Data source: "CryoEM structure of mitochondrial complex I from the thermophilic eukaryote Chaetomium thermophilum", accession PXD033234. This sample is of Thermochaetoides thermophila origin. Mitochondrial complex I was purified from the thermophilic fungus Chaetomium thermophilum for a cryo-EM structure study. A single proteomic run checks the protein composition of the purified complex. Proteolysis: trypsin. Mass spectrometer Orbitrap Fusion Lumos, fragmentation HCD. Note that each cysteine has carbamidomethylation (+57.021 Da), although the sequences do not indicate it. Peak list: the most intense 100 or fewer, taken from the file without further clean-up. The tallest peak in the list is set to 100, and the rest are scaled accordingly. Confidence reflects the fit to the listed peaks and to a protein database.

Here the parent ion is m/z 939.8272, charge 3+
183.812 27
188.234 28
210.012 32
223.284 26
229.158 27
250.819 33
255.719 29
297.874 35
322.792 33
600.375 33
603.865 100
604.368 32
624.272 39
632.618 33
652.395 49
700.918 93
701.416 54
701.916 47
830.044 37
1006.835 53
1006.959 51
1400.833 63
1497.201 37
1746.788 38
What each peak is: {"600.375": "y(5)", "603.865": "y(11)^2+", "652.395": "y(12)^2+ +P", "1400.833": "y(13) +P", "700.918": "y(13)^2+", "604.368": "y(11)^2+ 13C", "701.416": "y(13)^2+ 13C", "701.916": "y(13)^2+ 13C2"}
Best candidate: TPSVTDGEYAGEPIPPPPALDLQALLR
Match confidence: tentative, 60%
Not ruled out: n/a
Precursor neutral mass: 2816.460 Da